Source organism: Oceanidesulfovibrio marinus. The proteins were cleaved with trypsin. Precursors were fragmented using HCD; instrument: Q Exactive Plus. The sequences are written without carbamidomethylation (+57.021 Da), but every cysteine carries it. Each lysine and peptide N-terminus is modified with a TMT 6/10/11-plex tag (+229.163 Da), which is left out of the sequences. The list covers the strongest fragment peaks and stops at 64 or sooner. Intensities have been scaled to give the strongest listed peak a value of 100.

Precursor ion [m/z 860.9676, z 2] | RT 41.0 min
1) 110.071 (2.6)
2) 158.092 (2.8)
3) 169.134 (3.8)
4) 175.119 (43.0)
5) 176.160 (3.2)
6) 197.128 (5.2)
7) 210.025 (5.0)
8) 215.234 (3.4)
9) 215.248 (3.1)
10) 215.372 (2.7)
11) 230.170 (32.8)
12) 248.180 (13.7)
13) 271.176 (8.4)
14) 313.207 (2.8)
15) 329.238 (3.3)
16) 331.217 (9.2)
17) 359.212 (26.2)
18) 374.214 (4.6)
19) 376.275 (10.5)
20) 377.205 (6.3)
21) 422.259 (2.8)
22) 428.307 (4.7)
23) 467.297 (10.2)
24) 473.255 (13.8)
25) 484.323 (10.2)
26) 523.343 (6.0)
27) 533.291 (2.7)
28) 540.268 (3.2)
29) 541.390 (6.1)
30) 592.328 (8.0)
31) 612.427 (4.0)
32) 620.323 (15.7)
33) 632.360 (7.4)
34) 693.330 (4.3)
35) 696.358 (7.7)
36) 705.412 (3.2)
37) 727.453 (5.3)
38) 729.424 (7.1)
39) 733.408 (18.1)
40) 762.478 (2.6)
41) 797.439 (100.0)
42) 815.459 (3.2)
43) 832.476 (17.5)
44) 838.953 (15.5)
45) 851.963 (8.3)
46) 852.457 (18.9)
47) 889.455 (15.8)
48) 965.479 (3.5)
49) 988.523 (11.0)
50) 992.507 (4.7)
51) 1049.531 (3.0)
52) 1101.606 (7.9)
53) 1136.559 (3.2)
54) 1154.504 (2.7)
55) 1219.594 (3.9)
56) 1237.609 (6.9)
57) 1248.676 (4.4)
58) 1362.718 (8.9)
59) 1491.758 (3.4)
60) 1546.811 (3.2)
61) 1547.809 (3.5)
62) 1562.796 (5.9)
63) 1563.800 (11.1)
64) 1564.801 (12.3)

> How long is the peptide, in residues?
Residues: 13.

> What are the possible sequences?
1. ENFLVCGSTPVIR [99%]

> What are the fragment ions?
m/z 175.119: y1
m/z 484.323: y4
m/z 729.424: y7
m/z 889.455: y8
m/z 988.523: y9
m/z 1101.606: y10
m/z 1248.676: y11
m/z 1362.718: y12
m/z 359.212: b1
m/z 473.255: b2
m/z 620.323: b3
m/z 733.408: b4
m/z 832.476: b5
m/z 992.507: b6
m/z 1049.531: b7
m/z 1136.559: b8
m/z 1237.609: b9
m/z 1546.811: b12
m/z 158.092: y1-17
m/z 271.176: y2-17
m/z 467.297: y4-17
m/z 1219.594: b9-18
m/z 331.217: a1
m/z 592.328: a3
m/z 705.412: a4
m/z 851.963: precursor-18^2+
m/z 852.457: precursor-17^2+
m/z 169.134: PV-28 internal
m/z 197.128: PV internal
m/z 230.170: cleaved tag
m/z 1547.809: b12 M+1